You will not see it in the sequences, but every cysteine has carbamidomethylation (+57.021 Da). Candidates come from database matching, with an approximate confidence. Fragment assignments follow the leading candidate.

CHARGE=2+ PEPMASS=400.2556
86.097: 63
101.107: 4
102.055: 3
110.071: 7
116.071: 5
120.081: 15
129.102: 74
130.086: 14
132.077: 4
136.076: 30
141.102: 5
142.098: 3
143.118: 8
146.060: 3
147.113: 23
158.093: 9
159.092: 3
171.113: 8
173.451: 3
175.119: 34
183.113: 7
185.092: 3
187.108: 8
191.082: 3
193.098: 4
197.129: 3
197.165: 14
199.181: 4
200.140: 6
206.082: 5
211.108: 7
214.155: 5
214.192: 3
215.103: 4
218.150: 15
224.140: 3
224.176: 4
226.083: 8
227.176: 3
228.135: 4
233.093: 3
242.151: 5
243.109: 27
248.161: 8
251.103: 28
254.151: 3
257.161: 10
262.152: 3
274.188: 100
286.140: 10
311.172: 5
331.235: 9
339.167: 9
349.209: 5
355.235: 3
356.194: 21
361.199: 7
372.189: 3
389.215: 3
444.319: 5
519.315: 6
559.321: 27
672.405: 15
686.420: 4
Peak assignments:
  147.11 y1 +K
  218.15 y2 +A
  331.24 y3 +I
  444.32 y4 +L
  686.42 y6 +NQ
  228.14 b2 +IN
  356.19 b3 +Q
  129.10 y1-H2O
  130.09 y1-NH3
  211.11 b2-NH3
  339.17 b3-NH3
  200.14 a2
  355.24 QLI internal
  86.10 imm(L/I)
  101.11 imm(K)
Interpretation: INQLIAK (confidence 99%)
Modifications: none; Calculated mass: 798.4963 Da; Error: +0.4 ppm; Share of listed intensity explained: 35%; Backbone bonds with an ion: 6 of 6; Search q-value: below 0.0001; Protein match: Bifunctional adenosylcobalamin biosynthesis protein CobU (HMPREF0397_1589, D5REF4); Observed mass: 798.497 Da

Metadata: The sample was obtained from Fusobacterium nucleatum subsp. nucleatum ATCC 23726. Sample conditions: strain: ATCC 23726; material: cells; genome: NZ_CP028109.1. Proteolytic enzyme: trypsin. Run on Orbitrap Fusion, fragmented with HCD.